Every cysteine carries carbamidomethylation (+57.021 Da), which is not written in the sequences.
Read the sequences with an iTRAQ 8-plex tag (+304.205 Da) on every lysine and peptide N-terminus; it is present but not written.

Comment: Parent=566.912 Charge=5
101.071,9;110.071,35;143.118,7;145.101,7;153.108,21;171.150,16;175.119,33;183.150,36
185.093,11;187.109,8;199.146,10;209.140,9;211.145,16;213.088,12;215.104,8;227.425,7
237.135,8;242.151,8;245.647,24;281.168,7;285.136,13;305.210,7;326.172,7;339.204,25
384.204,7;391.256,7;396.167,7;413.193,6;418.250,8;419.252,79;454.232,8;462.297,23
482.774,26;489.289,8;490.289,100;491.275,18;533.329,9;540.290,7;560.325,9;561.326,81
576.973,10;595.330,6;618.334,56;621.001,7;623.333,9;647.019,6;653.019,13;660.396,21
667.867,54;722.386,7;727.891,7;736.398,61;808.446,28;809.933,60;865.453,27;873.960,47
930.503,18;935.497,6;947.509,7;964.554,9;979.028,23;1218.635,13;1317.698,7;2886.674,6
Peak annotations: 175.12 -> y1 +R | 808.45 -> y8 | 964.55 -> y9 +R | 482.77 -> y9^2 | 540.29 -> y10^2 +D | 618.33 -> y12^2 +GV | 667.87 -> y13^2 +V | 736.40 -> y14^2 +H | 491.28 -> y14^3 | 809.93 -> y15^2 +F | 873.96 -> y16^2 +Q | 930.50 -> y17^2 +L | 979.03 -> y18^2 +P | 653.02 -> y18^3 | 419.25 -> b1 +N | 490.29 -> b2 +A | 561.33 -> b3 +A | 660.40 -> b4 +V | 947.51 -> y9-NH3 | 1218.64 -> y12-NH3 | 1317.70 -> y13-NH3 | 727.89 -> y14-NH3^2 | 865.45 -> y16-NH3^2 | 391.26 -> a1 | 462.30 -> a2 | 533.33 -> a3 | 171.15 -> int VV-CO | 183.15 -> int PL-CO | 185.09 -> int DP-CO | 187.11 -> int VD-CO | 199.15 -> int VV | 209.14 -> int HV-CO | 211.15 -> int PL | 213.09 -> int DP | 215.10 -> int VD | 237.14 -> int HV | 242.15 -> int LQ | 285.14 -> int FH | 326.17 -> int DPL | 339.20 -> int PLQ | 384.20 -> int FHV | 413.19 -> int QFH | 454.23 -> int DPLQ | 623.33 -> int PLQFH | 101.07 -> imm Q | 110.07 -> imm H | 305.21 -> whole tag
Sequences that fit:
  NAAVVDPLQFHVGVDRPGATHVAR	99%
Modified residues: only the fixed ones
Chemical formula: C118[13C]7H200N39[15N]O35
Matched intensity: 88%
Backbone bonds with an ion: 15 of 23
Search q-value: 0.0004
Observed mass: 2829.524 Da
Order taken from the database: V5-D6, G13-V14, P17-A23

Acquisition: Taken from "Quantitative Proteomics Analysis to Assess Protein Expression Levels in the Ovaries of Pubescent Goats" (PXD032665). Sample from Capra hircus. Conditions of this sample: strain: Anhui white goat; material: ovary; itraq mix: prepubertal and pubertal ovaries. Proteins were digested with trypsin. The spectra were recorded on Q Exactive HF.